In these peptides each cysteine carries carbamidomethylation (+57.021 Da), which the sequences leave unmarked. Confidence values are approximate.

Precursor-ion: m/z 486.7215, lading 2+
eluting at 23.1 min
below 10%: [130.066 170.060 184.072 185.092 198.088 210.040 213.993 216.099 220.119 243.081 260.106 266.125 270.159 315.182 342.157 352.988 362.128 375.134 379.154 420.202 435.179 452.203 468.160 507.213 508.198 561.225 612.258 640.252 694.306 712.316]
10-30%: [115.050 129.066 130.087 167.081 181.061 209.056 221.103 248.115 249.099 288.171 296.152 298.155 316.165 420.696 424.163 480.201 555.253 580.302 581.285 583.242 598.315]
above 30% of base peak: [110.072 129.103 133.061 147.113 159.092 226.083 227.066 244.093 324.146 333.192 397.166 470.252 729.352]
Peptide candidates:
1. DQMQHWK (99%)
Mods: none
Calculated monoisotopic mass: 971.4283 Da
Error: +0.1 ppm
Matched intensity: 65%
Source protein: Catalase (CAT, P04040)
Protein's organism: Homo sapiens
Precursor neutral mass: 971.428 Da
Order taken from the database: D1-Q2
Assignments:
110.072	imm H
129.103	y1-H2O
130.087	y1-NH3
147.113	y1
159.092	imm W
216.099	a2
226.083	b2-H2O
227.066	b2-NH3
244.093	b2
260.106	internal-QM
266.125	internal-QH
296.152	internal-HW-CO
315.182	y2-H2O
316.165	y2-NH3
324.146	internal-HW
333.192	y2
375.134	b3
397.166	internal-MQH
420.696	y6-NH3^2
452.203	internal-QHW
470.252	y3
580.302	y4-H2O
581.285	y4-NH3
583.242	internal-MQHW
598.315	y4
612.258	a5
640.252	b5
729.352	y5

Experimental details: The sample derives from Homo sapiens. Fragmentation = HCD.